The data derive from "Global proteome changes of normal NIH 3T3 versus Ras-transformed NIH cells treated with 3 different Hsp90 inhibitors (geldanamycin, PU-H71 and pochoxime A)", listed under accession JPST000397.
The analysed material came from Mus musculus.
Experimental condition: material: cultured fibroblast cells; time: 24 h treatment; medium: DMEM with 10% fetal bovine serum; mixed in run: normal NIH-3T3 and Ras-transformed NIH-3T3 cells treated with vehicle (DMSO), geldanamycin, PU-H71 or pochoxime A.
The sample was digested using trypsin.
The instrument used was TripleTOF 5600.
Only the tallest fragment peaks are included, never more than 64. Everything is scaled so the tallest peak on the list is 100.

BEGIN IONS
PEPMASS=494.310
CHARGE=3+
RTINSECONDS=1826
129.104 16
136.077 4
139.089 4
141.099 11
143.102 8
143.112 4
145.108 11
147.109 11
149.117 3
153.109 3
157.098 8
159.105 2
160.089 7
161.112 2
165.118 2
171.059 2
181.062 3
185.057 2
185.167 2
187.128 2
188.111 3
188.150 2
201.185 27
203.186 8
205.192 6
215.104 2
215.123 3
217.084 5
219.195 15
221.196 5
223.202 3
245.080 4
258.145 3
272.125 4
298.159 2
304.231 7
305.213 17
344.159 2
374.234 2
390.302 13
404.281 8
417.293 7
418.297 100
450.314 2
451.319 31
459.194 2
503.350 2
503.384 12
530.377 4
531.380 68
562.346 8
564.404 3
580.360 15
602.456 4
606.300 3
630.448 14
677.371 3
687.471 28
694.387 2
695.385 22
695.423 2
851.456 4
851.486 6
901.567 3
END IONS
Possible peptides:
1) (+304.21)-LLVGVDEK(+304.21) | very strong
Modified residues: an iTRAQ 8-plex tag on the N-terminus and an iTRAQ 8-plex tag on K8 | Calculated monoisotopic mass: 1479.9122 Da | Cleavages seen: 7 of 7 | Protein: ATP-citrate synthase (Acly, Q91V92) | Residues: 152-159 | Species: Mus musculus | Precursor neutral mass: 1479.908 Da | Order not fixed by the main ion series: none
Marked peaks:
451.319 y(1)
580.360 y(2)
695.385 y(3)
851.486 y(5)
418.297 b(1)
531.380 b(2)
630.448 b(3)
687.471 b(4)
901.567 b(6)
562.346 y(2)-H2O
677.371 y(3)-H2O
390.302 a(1)
503.384 a(2)
602.456 a(3)
129.104 int(VG-CO)
157.098 int(VG)
215.104 int(VD)
272.125 int(GVD)
305.213 tag ion